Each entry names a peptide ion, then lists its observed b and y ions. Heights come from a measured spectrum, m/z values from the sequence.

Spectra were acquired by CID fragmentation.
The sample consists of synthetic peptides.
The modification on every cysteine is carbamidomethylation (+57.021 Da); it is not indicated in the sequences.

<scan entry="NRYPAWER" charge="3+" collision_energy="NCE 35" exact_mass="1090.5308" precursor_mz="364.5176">
<productMz>136.079 152.584 175.119 217.611 245.624 266.137 271.151 281.143 301.656 304.162 329.669 394.696 411.201 434.215 459.217 489.251 490.241 531.267 561.278 602.305 658.331 788.384</productMz>
<int>1.3 0.4 2.6 1.7 45.3 60.4 3.4 0.3 93.6 19.7 8.7 16.5 3.5 31.3 2.4 6.8 100.0 0.3 6.2 24.2 1.0 0.1</int>
<label>"b(2)^2" "y(2)^2" "y(1)" "b(3)^2" "y(3)^2" "b(4)^2" "b(2)" "y(4)^2" "b(5)^2" "y(2)" "y(5)^2" "b(6)^2" "y(6)^2" "b(3)" "b(7)^2" "y(7)^2" "y(3)" "b(4)" "y(4)" "b(5)" "y(5)" "b(6)"</label>
</scan>

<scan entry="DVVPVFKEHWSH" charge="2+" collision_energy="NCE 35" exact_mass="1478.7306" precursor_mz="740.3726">
<productMz>215.103 243.109 314.171 393.231 411.224 412.196 429.188 485.730 510.292 526.282 535.264 566.247 583.791 619.322 633.325 657.361 662.838 682.859 695.290 785.456 823.385 914.498 970.453 1051.557 1069.521 1166.574 1237.636 1265.643 1324.668 1364.711</productMz>
<int>1.9 2.2 2.3 0.4 1.9 0.8 3.7 2.7 2.0 5.4 1.1 3.8 100.0 2.8 20.1 1.8 6.3 15.8 8.3 1.0 5.8 4.5 9.7 5.3 2.7 30.7 4.4 0.5 9.9 0.1</int>
<label>"b(2)" "y(2)" "b(3)" "b(7)^2" "b(4)" "y(6)^2" "y(3)" "y(7)^2" "b(5)" "b(9)^2" "y(8)^2" "y(4)" "y(9)^2" "b(10)^2" "y(10)^2" "b(6)" "b(11)^2" "y(11)^2" "y(5)" "b(7)" "y(6)" "b(8)" "y(7)" "b(9)" "y(8)" "y(9)" "b(10)" "y(10)" "b(11)" "y(11)"</label>
</scan>

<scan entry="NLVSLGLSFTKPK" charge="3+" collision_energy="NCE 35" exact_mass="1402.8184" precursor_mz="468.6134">
<productMz>147.113 228.134 237.158 244.166 310.692 327.203 354.208 372.261 410.750 414.235 439.261 473.308 495.803 527.319 539.319 580.837 584.340 588.853 620.377 629.364 645.395 697.424 707.409 784.456 820.493 877.514 931.525 990.598 1077.630</productMz>
<int>0.2 6.9 0.1 0.6 1.3 3.9 1.1 0.6 0.7 1.4 6.1 0.4 4.4 0.3 23.4 0.6 0.4 100.0 0.8 0.2 3.9 0.3 0.7 0.1 0.1 0.1 0.1 0.1 0.1</int>
<label>"y(1)" "b(2)" "y(4)^2" "y(2)" "y(5)^2" "b(3)" "y(6)^2" "y(3)" "y(7)^2" "b(4)" "y(8)^2" "y(4)" "y(9)^2" "b(5)" "y(10)^2" "b(11)^2" "b(6)" "y(11)^2" "y(5)" "b(12)^2" "y(12)^2" "b(7)" "y(6)" "b(8)" "y(7)" "y(8)" "b(9)" "y(9)" "y(10)"</label>
</scan>

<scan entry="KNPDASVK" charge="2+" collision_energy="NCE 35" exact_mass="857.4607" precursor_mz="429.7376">
<productMz>147.113 228.116 243.145 246.181 260.142 263.635 307.151 308.669 333.213 340.198 365.690 404.250 455.225 519.277 526.262 613.294 616.330 712.362 730.373</productMz>
<int>7.4 3.2 33.0 3.3 8.3 0.1 1.1 100.0 2.7 2.3 98.9 5.6 0.9 2.2 0.9 2.0 78.5 8.2 6.8</int>
<label>"y(1)" "b(4)^2" "b(2)" "y(2)" "y(5)^2" "b(5)^2" "b(6)^2" "y(6)^2" "y(3)" "b(3)" "y(7)^2" "y(4)" "b(4)" "y(5)" "b(5)" "b(6)" "y(6)" "b(7)" "y(7)"</label>
</scan>

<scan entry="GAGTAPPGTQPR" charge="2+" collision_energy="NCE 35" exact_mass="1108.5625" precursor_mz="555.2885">
<productMz>175.119 186.087 272.172 287.135 328.180 358.172 376.706 400.230 412.225 455.225 462.749 491.259 501.278 526.778 558.299 609.299 655.352 710.347 752.405 823.442 838.405 924.490 935.458 981.511 1052.548</productMz>
<int>0.2 0.3 2.1 3.2 0.7 22.2 40.7 1.4 2.8 1.5 1.1 3.6 0.2 0.4 0.1 0.2 4.5 1.0 100.0 10.2 2.0 0.2 0.2 0.3 0.1</int>
<label>"y(1)" "b(3)" "y(2)" "b(4)" "y(6)^2" "b(5)" "y(7)^2" "y(3)" "y(8)^2" "b(6)" "y(9)^2" "y(10)^2" "y(4)" "y(11)^2" "y(5)" "b(8)" "y(6)" "b(9)" "y(7)" "y(8)" "b(10)" "y(9)" "b(11)" "y(10)" "y(11)"</label>
</scan>

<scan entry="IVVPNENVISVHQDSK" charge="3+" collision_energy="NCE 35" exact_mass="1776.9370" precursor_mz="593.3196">
<productMz>175.090 213.160 234.145 239.119 307.648 312.228 349.172 357.182 400.698 409.281 457.241 477.230 506.775 563.796 614.289 628.318 651.364 652.366 685.339 713.358 715.394 733.865 766.409 772.907 783.400 800.390 832.934 865.478 913.474 978.562 1012.542 1065.594 1126.585 1164.662 1255.628</productMz>
<int>0.1 10.4 1.5 0.2 0.1 6.2 0.1 0.1 0.2 0.1 0.2 0.3 0.4 0.2 0.9 0.1 0.1 0.2 0.8 0.1 0.1 100.0 0.4 5.9 75.7 0.9 4.2 0.3 0.3 0.1 0.1 0.1 0.1 0.1 0.1</int>
<label>"y(3)^2" "b(2)" "y(2)" "y(4)^2" "y(5)^2" "b(3)" "y(3)" "y(6)^2" "y(7)^2" "b(4)" "y(8)^2" "y(4)" "y(9)^2" "y(10)^2" "y(5)" "y(11)^2" "b(12)^2" "b(6)" "y(12)^2" "y(6)" "b(13)^2" "y(13)^2" "b(7)" "b(14)^2" "y(14)^2" "y(7)" "y(15)^2" "b(8)" "y(8)" "b(9)" "y(9)" "b(10)" "y(10)" "b(11)" "y(11)"</label>
</scan>

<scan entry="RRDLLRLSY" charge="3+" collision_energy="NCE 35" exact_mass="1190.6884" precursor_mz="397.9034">
<productMz>157.108 182.081 214.622 269.113 271.164 313.210 326.195 327.706 382.197 405.756 428.236 440.250 462.299 518.301 538.298 541.320 651.382 654.405 764.466 810.506 879.493</productMz>
<int>12.4 13.1 100.0 6.1 20.1 3.9 1.5 4.2 2.6 2.3 1.1 14.7 3.9 1.2 6.9 0.2 5.4 1.1 36.5 0.1 2.7</int>
<label>"b(2)^2" "y(1)" "b(3)^2" "y(2)" "b(4)^2" "b(2)" "y(5)^2" "b(5)^2" "y(3)" "b(6)^2" "b(3)" "y(7)^2" "b(7)^2" "y(8)^2" "y(4)" "b(4)" "y(5)" "b(5)" "y(6)" "b(6)" "y(7)"</label>
</scan>

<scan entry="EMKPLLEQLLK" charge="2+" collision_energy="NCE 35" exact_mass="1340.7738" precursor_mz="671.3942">
<productMz>260.197 261.090 300.165 356.707 372.237 373.281 389.185 421.228 477.305 485.257 486.238 501.340 541.353 541.799 598.341 599.322 606.873 630.382 712.406 743.466 841.449 856.550 953.603 969.507 1081.698 1082.591 1195.676 1212.738</productMz>
<int>3.5 1.5 0.1 0.2 0.7 1.3 1.8 0.4 4.0 1.0 0.7 6.5 31.0 31.0 1.7 1.3 35.8 9.4 1.6 5.3 1.9 2.6 100.0 0.9 2.6 3.2 3.8 0.4</int>
<label>"y(2)" "b(2)" "b(5)^2" "b(6)^2" "y(6)^2" "y(3)" "b(3)" "b(7)^2" "y(8)^2" "b(8)^2" "b(4)" "y(4)" "y(9)^2" "b(9)^2" "b(10)^2" "b(5)" "y(10)^2" "y(5)" "b(6)" "y(6)" "b(7)" "y(7)" "y(8)" "b(8)" "y(9)" "b(9)" "b(10)" "y(10)"</label>
</scan>